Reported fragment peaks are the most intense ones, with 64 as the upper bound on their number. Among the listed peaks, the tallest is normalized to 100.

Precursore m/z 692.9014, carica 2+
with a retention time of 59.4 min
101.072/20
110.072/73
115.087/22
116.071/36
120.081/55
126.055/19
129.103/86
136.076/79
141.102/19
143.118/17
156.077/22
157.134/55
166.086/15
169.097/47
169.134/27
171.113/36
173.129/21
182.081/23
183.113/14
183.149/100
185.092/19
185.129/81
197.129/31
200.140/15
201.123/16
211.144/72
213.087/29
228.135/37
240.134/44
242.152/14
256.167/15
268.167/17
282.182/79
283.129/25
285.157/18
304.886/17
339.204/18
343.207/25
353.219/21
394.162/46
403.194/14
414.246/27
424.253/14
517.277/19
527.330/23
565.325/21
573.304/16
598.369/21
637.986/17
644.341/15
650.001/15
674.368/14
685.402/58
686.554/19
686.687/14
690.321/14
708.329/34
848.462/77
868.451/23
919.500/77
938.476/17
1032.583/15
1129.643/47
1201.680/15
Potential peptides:
* AIAPLAYSAIAPAR, 99%
Modified residues: none
Mass error: +0.6 ppm
Cleavages seen: 10 of 13
Source protein: Calphotin-like (HERILL_LOCUS5707, A0A7R8UL47)
Protein positions: 242-255
Order taken from the database: A1-I2, P12-R14
Annotation:
101.072/20 = unassigned
110.072/73 = unassigned
115.087/22 = unassigned
116.071/36 = unassigned
120.081/55 = unassigned
126.055/19 = unassigned
129.103/86 = unassigned
136.076/79 = imm Y
141.102/19 = unassigned
143.118/17 = unassigned
156.077/22 = unassigned
157.134/55 = a2
166.086/15 = unassigned
169.097/47 = unassigned
169.134/27 = unassigned
171.113/36 = unassigned
173.129/21 = unassigned
182.081/23 = unassigned
183.113/14 = unassigned
183.149/100 = unassigned
185.092/19 = unassigned
185.129/81 = b2
197.129/31 = unassigned
200.140/15 = unassigned
201.123/16 = unassigned
211.144/72 = unassigned
213.087/29 = unassigned
228.135/37 = unassigned
240.134/44 = internal APA
242.152/14 = unassigned
256.167/15 = b3
268.167/17 = unassigned
282.182/79 = internal IAP
283.129/25 = unassigned
285.157/18 = unassigned
304.886/17 = unassigned
339.204/18 = unassigned
343.207/25 = y3
353.219/21 = b4
394.162/46 = unassigned
403.194/14 = unassigned
414.246/27 = y4
424.253/14 = unassigned
517.277/19 = unassigned
527.330/23 = y5
565.325/21 = y11++
573.304/16 = unassigned
598.369/21 = y6
637.986/17 = unassigned
644.341/15 = unassigned
650.001/15 = unassigned
674.368/14 = unassigned
685.402/58 = y7
686.554/19 = unassigned
686.687/14 = unassigned
690.321/14 = unassigned
708.329/34 = unassigned
848.462/77 = y8
868.451/23 = unassigned
919.500/77 = y9
938.476/17 = unassigned
1032.583/15 = y10
1129.643/47 = y11
1201.680/15 = unassigned

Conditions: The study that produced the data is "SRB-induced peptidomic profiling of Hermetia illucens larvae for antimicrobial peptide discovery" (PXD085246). In terms of species, the sample is from Hermetia illucens. Sample conditions: material: whole larvae; time: fifth-instar larvae, 24 h after challenge; treatment: untreated control; extract: 8 M urea lysate, ultrafiltration filtrate (peptides). Note that the peptides were measured with no protease digestion. Instrument: Q Exactive HF-X, HCD.